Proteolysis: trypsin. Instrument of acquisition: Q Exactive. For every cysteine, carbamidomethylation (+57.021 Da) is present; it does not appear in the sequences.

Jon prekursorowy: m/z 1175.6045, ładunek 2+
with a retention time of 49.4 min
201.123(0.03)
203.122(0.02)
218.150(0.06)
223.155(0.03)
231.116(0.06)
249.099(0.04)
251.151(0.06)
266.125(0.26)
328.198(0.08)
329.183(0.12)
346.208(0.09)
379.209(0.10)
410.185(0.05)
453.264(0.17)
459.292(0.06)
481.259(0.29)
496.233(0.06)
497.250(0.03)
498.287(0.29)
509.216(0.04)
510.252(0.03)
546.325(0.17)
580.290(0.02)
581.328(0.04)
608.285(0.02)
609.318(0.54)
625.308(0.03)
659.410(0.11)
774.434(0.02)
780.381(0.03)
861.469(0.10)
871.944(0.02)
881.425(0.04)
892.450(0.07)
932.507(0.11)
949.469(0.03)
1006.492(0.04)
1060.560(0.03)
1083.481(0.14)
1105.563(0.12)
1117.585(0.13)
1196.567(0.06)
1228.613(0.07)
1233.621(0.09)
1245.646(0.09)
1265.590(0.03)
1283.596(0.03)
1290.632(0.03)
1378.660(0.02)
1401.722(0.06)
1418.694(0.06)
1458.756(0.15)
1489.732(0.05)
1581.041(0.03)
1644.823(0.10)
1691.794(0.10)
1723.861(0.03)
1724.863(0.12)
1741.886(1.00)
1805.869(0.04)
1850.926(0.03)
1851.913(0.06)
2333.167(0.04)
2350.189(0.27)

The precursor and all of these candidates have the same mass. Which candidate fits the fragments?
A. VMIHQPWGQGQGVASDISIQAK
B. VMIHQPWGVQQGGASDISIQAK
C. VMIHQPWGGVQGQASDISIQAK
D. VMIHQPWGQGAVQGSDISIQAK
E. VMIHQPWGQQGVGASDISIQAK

Answer: C
b and y ions matched: 21 for A, 21 for B, 27 for C, 19 for D and 21 for E.

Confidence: 99%
Assigned peaks:
y2-NH3	201.123
a2	203.122
y2	218.150
IH-CO internal	223.155
b2	231.116
IH internal	251.151
HQ internal	266.125
y3-H2O	328.198
y3-NH3	329.183
y3	346.208
IHQ internal	379.209
a4	453.264
y4	459.292
b4	481.259
PWGGV internal	497.250
MIHQ internal	510.252
y5	546.325
b5	609.318
PWGGVQ internal	625.308
y6	659.410
y7	774.434
b15-NH3^2	780.381
y8	861.469
b7	892.450
y9	932.507
b8	949.469
b9	1006.492
y10	1060.560
b10	1105.563
y11	1117.585
y12-NH3	1228.613
b11	1233.621
y12	1245.646
b12	1290.632
y14	1401.722
b13	1418.694
y15	1458.756
b14	1489.732
y16	1644.823
b16	1691.794
y17-H2O	1723.861
y17-NH3	1724.863
y17	1741.886
p	2350.189